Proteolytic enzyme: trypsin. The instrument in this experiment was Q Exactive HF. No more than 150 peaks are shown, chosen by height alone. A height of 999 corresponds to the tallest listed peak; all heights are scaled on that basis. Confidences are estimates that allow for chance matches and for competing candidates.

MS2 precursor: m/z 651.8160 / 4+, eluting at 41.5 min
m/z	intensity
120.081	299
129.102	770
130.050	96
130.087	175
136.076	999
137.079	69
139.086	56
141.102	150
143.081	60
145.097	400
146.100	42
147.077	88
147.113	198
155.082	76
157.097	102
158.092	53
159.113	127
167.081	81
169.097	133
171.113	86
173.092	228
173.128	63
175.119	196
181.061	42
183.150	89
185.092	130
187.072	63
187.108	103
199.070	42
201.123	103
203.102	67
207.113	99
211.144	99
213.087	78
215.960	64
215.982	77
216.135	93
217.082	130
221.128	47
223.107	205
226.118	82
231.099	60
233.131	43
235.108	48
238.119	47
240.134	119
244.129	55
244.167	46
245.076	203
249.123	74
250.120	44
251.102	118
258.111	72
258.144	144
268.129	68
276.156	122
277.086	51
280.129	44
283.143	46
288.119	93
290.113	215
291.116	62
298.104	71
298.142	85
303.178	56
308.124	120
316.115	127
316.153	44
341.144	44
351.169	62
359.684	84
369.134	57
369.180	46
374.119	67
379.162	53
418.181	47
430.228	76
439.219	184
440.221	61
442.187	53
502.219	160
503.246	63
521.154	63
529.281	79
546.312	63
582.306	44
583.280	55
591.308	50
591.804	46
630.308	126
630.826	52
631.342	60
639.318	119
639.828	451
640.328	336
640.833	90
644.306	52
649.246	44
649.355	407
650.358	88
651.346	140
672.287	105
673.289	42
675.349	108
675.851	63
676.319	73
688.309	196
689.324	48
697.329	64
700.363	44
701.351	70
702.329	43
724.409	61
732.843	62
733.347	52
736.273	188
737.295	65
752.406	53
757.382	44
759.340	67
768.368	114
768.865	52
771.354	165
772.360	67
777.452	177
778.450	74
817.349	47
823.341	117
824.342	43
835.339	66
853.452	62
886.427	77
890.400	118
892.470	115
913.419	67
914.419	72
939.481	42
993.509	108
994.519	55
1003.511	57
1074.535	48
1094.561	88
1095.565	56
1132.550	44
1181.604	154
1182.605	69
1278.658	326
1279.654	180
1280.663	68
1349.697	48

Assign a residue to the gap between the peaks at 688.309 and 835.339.
Observed difference: 147.030. Matching residue: methionine (M) with oxidation. Residue mass: 147.035.

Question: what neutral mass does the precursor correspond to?
Taking the proton mass 1.00728 off the m/z and then multiplying by 4 gives 2603.235 Da.

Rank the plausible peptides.
VSKDEEM(+15.99)LGSYAPSTTDKPIYEK (99%)

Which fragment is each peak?
147.11 -> y1 +K, 276.16 -> y2 +E, 439.22 -> y3 +Y, 649.36 -> y5 +PI, 777.45 -> y6 +K, 892.47 -> y7 +D, 993.51 -> y8 +T, 1094.56 -> y9 +T, 1181.60 -> y10 +S, 591.31 -> y10 2+, 1278.66 -> y11 +P, 639.83 -> y11 2+, 1349.70 -> y12 +A, 675.35 -> y12 2+, 187.11 -> b2 +VS, 430.23 -> b4 +KD, 688.31 -> b6 +EE, 835.34 -> b7 +M(+15.99), 418.18 -> b7 2+, 914.42 -> b17 2+, 129.10 -> y1-H2O, 130.09 -> y1-NH3, 258.14 -> y2-H2O, 631.34 -> y5-H2O, 582.31 -> y10-H2O 2+, 630.83 -> y11-H2O 2+, 169.10 -> b2-H2O, 771.35 -> b7-CH4SO, 817.35 -> b7-H2O, 159.11 -> a2, 290.11 -> internal GSY-H2O, 308.12 -> internal GSY, 374.12 -> internal DEE, 379.16 -> internal GSYA, 503.25 -> internal PIYE, 521.15 -> internal DEEM(+15.99), 630.31 -> internal PSTTDK, 136.08 -> Imm-Y, 137.08 -> Imm-Y 13C, 291.12 -> internal GSY-H2O 13C, 440.22 -> y3 13C, 591.80 -> y10 2+ 13C, 640.33 -> y11 2+ 13C, 640.83 -> y11 2+ 13C2, 650.36 -> y5 13C, 675.85 -> y12 2+ 13C, 772.36 -> b7-CH4SO 13C, 778.45 -> y6 13C, 994.52 -> y8 13C, 1095.57 -> y9 13C, 1182.61 -> y10 13C, 1279.65 -> y11 13C, 1280.66 -> y11 13C2